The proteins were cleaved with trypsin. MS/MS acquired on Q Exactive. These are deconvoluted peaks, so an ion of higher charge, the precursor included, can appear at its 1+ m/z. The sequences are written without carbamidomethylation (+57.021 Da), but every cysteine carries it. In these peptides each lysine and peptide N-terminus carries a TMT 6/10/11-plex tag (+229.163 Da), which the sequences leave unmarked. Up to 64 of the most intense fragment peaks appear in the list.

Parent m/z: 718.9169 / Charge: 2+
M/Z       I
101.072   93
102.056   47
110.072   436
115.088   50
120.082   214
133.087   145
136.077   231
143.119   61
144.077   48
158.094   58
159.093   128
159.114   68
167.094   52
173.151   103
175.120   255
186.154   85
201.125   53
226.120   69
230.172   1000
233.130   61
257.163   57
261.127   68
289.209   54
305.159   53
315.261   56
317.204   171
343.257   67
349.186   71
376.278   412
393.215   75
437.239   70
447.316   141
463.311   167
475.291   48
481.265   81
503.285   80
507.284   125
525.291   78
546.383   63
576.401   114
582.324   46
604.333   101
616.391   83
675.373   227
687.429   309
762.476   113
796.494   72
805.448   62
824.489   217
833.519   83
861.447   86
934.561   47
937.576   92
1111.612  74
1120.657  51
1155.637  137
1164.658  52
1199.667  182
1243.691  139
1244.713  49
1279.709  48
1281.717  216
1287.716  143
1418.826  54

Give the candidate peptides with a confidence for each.
SWTAWISK [0.99]

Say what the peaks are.
- 230.172: whole tag
- 376.278: y1+
- 675.373: b4+
- 317.204: b1+
- 463.311: y2+
- 159.093: W immonium
- 576.401: y3+
- 762.476: y4+
- 604.333: b3+
- 861.447: b5+
- 833.519: y5+
- 503.285: b2+
- 289.209: a1+
- 475.291: a2+
- 934.561: y6+

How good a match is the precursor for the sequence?
Compared with the calculated m/z (718.9187), the error amounts to -2.6 ppm.